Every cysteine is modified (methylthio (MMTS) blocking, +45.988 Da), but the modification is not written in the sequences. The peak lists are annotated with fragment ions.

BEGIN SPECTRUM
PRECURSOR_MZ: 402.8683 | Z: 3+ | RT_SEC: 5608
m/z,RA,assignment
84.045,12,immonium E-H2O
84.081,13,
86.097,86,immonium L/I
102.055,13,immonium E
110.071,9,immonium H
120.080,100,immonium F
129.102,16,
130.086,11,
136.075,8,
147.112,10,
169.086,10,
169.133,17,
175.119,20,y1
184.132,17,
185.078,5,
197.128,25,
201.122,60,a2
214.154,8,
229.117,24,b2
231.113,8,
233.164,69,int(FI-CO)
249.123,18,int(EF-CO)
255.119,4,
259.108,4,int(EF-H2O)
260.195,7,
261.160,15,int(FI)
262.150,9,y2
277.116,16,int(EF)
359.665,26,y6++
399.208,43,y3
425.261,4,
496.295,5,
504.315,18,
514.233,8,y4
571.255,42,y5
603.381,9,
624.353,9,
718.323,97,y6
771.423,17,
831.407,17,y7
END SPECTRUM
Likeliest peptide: VEFIFGDHSR, 99%
Formula: C55H79N15O16
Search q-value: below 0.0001
Precursor neutral mass: 1205.583 Da

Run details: The sample was taken from Saccharomyces cerevisiae. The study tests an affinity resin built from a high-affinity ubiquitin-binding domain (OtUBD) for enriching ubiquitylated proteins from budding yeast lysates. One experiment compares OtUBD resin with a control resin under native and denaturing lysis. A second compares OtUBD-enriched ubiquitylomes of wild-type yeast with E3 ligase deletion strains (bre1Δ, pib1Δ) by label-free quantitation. The sample: material: whole cell lysate, affinity pulldown eluate; medium: YPD; time: mid-exponential phase. Enzymatic digestion was performed using trypsin. Instrument used: Q Exactive.